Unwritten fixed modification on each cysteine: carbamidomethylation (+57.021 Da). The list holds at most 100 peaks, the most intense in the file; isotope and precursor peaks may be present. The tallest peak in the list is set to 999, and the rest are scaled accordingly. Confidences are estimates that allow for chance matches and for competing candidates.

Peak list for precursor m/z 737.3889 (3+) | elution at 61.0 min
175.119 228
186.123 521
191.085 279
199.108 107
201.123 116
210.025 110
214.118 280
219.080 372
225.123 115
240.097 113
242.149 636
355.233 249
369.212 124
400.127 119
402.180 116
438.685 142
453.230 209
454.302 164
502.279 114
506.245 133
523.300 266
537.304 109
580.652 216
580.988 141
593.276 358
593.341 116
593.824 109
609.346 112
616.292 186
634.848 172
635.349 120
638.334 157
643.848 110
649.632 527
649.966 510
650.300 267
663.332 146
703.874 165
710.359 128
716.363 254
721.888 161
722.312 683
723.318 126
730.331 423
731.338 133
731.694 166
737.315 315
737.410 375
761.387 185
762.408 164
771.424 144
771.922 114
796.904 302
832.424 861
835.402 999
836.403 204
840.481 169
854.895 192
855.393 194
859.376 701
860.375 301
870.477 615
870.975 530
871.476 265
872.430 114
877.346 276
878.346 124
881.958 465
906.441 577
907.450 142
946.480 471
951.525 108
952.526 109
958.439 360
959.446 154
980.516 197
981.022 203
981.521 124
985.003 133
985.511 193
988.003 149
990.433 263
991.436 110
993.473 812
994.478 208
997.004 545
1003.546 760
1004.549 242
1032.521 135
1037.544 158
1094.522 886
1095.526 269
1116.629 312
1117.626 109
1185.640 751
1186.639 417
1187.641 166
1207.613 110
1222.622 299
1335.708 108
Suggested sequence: LQLVKEEYITSALESTEEK, secure
Chemical formula: C97H160N22O36
Error: +3.8 ppm
Share of listed intensity explained: 30%
Ions assigned: 225.123 b2-NH3 | 242.149 b2 | 355.233 b3 | 454.302 b4 | 502.279 b8++ | 506.245 y4 | 593.276 y5 | 609.346 b10++ | 643.848 b11-H2O++ | 835.402 y7 | 836.403 y7 iso1 | 840.481 b7 | 906.441 y8 | 907.450 y8 iso1 | 985.003 y17++ | 985.511 y17++ iso1 | 993.473 y9 | 994.478 y9 iso1 | 1003.546 b8 | 1004.549 b8 iso1 | 1032.521 b18++ | 1094.522 y10 | 1095.526 y10 iso1 | 1116.629 b9 | 1117.626 b9 iso1 | 1207.613 y11

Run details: The sample was prepared from Homo sapiens. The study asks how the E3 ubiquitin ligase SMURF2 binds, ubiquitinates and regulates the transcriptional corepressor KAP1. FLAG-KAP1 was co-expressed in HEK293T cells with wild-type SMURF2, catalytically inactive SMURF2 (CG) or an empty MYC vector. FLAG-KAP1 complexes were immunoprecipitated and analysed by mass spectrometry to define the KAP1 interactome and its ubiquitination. Conditions of this sample: strain: HEK293T; material: cells; genotype: FLAG-KAP1 overexpression. Protein cleavage by trypsin. MS2 spectra: HCD, acquired on Q Exactive.